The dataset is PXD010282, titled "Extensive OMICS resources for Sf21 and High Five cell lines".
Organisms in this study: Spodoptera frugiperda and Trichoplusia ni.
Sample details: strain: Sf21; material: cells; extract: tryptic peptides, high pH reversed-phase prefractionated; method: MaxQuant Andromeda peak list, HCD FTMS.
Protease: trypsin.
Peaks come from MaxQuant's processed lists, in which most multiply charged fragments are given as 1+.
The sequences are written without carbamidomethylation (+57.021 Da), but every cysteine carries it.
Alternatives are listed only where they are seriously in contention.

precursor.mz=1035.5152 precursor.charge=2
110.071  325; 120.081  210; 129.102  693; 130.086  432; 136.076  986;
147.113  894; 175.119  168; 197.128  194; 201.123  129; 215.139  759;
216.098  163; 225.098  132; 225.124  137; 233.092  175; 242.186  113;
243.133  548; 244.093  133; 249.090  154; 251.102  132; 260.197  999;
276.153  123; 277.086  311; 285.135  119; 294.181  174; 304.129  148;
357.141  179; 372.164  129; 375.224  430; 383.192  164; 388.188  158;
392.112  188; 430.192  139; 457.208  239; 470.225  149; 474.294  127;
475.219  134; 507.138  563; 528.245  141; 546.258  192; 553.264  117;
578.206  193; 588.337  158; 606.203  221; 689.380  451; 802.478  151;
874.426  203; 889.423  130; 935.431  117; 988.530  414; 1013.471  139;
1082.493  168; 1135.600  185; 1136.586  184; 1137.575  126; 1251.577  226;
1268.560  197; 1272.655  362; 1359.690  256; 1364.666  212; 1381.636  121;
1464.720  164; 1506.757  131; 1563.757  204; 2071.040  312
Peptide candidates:
1) ELYSAFSHFGEITNVDLK: 99%
Modified residues: none; Elemental formula: C95H140N22O30; Theoretical neutral mass: 2069.0106 Da; Precursor error: +2.5 ppm; Explained intensity: 65%; Stretches of unproven order: E1-L2, Y3-A5, G10-E11
Fragment matches:
110.071 → immonium H
120.081 → immonium F
129.102 → y(1)-H2O
130.086 → y(1)-NH3
136.076 → immonium Y
147.113 → y(1)
215.139 → a(2)
216.098 → internal-TN
225.098 → internal-SH
225.124 → b(2)-H2O
233.092 → internal-YS-H2O
242.186 → y(2)-H2O
243.133 → b(2)
251.102 → internal-YS
260.197 → y(2)
285.135 → internal-HF
372.164 → internal-FSH
375.224 → y(3)
388.188 → b(3)-H2O
430.192 → internal-TNVD
474.294 → y(4)
475.219 → b(4)-H2O
546.258 → b(5)-H2O
588.337 → y(5)
689.380 → y(6)
935.431 → b(8)
988.530 → y(9)
1082.493 → b(9)
1135.600 → y(10)
1268.560 → b(11)
1272.655 → y(11)
1359.690 → y(12)
1381.636 → b(12)
1506.757 → y(13)